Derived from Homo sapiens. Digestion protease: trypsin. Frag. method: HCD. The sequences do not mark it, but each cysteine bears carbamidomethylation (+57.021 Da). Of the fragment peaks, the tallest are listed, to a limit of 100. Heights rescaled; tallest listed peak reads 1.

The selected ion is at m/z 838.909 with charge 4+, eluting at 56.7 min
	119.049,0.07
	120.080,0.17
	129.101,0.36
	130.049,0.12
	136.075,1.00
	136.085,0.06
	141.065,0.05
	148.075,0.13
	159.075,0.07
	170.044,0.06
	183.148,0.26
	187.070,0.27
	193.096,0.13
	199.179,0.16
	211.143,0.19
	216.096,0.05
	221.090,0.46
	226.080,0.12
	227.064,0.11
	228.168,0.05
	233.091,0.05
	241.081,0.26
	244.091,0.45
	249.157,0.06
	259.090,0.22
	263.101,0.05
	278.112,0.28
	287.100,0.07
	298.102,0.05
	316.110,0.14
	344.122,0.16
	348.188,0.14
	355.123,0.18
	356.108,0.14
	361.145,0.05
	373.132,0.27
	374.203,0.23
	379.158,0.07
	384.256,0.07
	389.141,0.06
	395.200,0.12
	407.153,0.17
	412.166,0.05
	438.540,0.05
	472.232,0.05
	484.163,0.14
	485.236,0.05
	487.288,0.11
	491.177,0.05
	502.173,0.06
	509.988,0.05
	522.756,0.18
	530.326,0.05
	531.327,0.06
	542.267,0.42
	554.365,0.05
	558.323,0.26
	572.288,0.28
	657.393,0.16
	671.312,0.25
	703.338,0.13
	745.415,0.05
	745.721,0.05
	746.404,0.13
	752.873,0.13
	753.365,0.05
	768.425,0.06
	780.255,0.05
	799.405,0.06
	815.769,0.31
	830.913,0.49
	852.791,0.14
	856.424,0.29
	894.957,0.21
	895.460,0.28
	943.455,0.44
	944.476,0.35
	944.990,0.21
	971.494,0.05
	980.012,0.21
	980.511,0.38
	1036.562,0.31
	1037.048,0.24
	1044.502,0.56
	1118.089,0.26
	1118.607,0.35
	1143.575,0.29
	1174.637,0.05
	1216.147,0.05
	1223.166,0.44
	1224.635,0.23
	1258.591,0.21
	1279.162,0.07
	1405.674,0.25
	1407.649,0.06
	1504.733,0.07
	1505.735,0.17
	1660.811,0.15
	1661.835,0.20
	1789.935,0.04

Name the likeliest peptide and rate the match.
YGGEEEDQPIYLAVKGVVFDVTSGKEFYGR (very high)

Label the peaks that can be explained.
{"immonium F": 120.080, "immonium Y": 136.075, "int. GE-CO": 159.075, "int. PI-CO": 183.148, "int. GE": 187.070, "a2": 193.096, "int. PI": 211.143, "int. DQ-CO": 216.096, "b2": 221.090, "int. VK": 228.168, "int. EE-H2O": 241.081, "int. DQ": 244.091, "int. EE": 259.090, "int. FD": 263.101, "b3": 278.112, "int. GEE-H2O": 298.102, "int. GEE": 316.110, "int. YLA": 348.188, "int. EDQ-H2O": 355.123, "int. EDQ": 373.132, "int. PIY": 374.203, "a4": 379.158, "int. VKGV": 384.256, "b4-H2O": 389.141, "y3": 395.200, "b4": 407.153, "y8²⁺": 472.232, "int. PIYL": 487.288, "int. EEDQ": 502.173, "y9²⁺": 522.756, "y4": 542.267, "int. PIYLA": 558.323, "y10²⁺": 572.288, "int. PIYLAV": 657.393, "y5": 671.312, "y12²⁺": 703.338, "y20³⁺": 745.721, "y13²⁺": 752.873, "b7": 780.255, "y6": 799.405, "y22³⁺": 815.769, "y15²⁺": 830.913, "y7": 856.424, "y16²⁺": 894.957, "y16²⁺ M+1": 895.460, "y8": 943.455, "y18-NH3²⁺": 971.494, "y18²⁺": 980.012, "y18²⁺ M+1": 980.511, "y19²⁺": 1036.562, "y9": 1044.502, "y20²⁺": 1118.089, "y10": 1143.575, "y21²⁺": 1174.637, "y22²⁺": 1223.166, "y11": 1258.591, "y12": 1405.674, "y13": 1504.733, "y15": 1660.811}

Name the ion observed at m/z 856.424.
The peak at m/z 856.424 is y7: the last 7 residues (GKEFYGR), charge 1+.

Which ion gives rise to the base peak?
The m/z 136.075 peak is immonium Y, meaning the immonium ion of tyrosine.

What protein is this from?
Neudesin (NENF, Q9UMX5), residues 55 to 84.